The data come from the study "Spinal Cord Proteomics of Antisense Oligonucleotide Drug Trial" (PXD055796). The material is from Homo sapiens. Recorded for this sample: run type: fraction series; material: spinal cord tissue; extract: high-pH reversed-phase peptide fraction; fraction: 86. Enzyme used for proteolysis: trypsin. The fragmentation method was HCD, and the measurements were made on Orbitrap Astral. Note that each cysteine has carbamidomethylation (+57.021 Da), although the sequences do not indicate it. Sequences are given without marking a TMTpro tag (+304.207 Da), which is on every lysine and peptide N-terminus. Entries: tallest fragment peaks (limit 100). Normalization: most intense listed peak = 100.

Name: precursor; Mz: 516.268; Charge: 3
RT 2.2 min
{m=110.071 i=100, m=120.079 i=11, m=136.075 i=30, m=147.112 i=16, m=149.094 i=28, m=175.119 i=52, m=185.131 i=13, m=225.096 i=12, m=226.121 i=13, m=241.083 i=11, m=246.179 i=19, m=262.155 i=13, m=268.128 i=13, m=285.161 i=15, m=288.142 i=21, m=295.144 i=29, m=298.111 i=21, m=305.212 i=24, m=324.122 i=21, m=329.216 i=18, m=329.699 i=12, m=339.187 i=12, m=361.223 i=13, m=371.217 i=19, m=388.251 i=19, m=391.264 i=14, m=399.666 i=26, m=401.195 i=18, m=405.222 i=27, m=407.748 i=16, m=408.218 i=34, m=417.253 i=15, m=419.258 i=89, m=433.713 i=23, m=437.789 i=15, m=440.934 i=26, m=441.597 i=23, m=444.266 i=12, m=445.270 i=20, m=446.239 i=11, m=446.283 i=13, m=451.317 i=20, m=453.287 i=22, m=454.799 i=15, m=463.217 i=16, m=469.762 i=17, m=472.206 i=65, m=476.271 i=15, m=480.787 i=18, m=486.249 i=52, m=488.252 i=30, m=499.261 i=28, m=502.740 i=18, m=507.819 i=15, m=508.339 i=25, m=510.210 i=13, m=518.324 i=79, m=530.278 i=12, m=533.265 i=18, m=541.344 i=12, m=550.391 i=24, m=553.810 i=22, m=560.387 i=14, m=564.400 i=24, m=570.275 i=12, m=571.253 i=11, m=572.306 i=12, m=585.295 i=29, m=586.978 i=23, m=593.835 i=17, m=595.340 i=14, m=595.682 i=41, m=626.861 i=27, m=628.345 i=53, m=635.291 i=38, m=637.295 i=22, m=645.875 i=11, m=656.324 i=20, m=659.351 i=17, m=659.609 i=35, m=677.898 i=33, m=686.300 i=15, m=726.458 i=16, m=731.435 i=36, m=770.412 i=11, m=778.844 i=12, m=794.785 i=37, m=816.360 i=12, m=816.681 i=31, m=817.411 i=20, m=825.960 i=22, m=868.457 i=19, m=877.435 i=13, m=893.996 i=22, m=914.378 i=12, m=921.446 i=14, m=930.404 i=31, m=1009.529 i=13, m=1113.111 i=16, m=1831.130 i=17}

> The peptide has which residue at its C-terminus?
Arginine, symbol R.

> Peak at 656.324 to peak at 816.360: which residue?
The difference is 160.036, which corresponds to cysteine (C) with carbamidomethylation, residue mass 160.031.

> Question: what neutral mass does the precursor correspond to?
1545.782 Da [(m/z − 1.00728) × 3].

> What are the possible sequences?
NVVNCALCHR - confident

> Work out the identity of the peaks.
110.071: imm(H), 175.119: y1, 305.212: intact tag, 391.264: a1, 419.258: b1, 472.206: y3, 518.324: b2, 585.295: y4, 656.324: y5, 731.435: b4, 816.360: y6, 930.404: y7

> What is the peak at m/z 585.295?
m/z 585.295 is identified as y4, representing the last 4 residues (LCHR), charge 1+.

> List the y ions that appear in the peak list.
y1, y3, y4, y5, y6 and y7.

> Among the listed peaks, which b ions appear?
b1, b2 and b4.